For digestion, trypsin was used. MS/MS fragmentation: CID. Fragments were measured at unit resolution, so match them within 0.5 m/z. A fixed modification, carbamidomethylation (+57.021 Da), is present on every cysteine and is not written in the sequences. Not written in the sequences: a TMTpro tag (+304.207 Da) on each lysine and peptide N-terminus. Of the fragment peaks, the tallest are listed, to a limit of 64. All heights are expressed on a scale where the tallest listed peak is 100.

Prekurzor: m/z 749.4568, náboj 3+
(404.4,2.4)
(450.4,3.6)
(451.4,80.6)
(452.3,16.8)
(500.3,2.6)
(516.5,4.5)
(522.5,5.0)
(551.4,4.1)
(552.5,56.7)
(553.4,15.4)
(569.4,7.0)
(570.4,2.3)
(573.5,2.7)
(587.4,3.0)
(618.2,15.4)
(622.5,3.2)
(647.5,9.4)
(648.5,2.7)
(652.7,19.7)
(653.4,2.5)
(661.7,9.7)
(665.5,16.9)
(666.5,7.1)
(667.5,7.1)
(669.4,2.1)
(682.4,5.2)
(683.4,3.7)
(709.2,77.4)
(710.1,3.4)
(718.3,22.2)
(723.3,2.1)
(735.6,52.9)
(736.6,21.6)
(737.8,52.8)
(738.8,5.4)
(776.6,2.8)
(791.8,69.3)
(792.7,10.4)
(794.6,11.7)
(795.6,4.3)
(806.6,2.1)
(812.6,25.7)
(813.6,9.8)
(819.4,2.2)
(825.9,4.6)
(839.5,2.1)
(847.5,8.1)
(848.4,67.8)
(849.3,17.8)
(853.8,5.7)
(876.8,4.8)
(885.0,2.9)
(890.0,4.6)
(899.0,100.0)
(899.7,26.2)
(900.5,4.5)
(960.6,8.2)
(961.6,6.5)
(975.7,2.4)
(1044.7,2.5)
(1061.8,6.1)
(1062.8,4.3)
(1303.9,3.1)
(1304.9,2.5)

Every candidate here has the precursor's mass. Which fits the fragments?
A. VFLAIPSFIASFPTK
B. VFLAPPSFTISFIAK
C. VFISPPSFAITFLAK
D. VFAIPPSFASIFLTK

VFAIPPSFASIFLTK, listed as D. Matched fragment ions of the b and y series: 7 for A, 7 for B, 6 for C and 9 for D.

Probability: 99%
Explained peaks: 451.4 is y1 | 552.5 is y2 | 665.5 is y3 | 812.6 is y4 | 404.4 is b1 | 551.4 is b2 | 622.5 is b3 | 735.6 is b4 | 618.2 is b9(2+) | 661.7 is b10(2+) | 718.3 is b11(2+) | 791.8 is b12(2+) | 899.0 is b14(2+) | 647.5 is y3-18 | 794.6 is y4-18 | 573.5 is b8-18(2+) | 652.7 is b10-18(2+) | 709.2 is b11-18(2+) | 848.4 is b13(2+) or y13(2+) | 452.3 is y1 iso1 | 553.4 is y2 iso1 | 666.5 is y3 iso1 | 736.6 is b4 iso1 | 813.6 is y4 iso1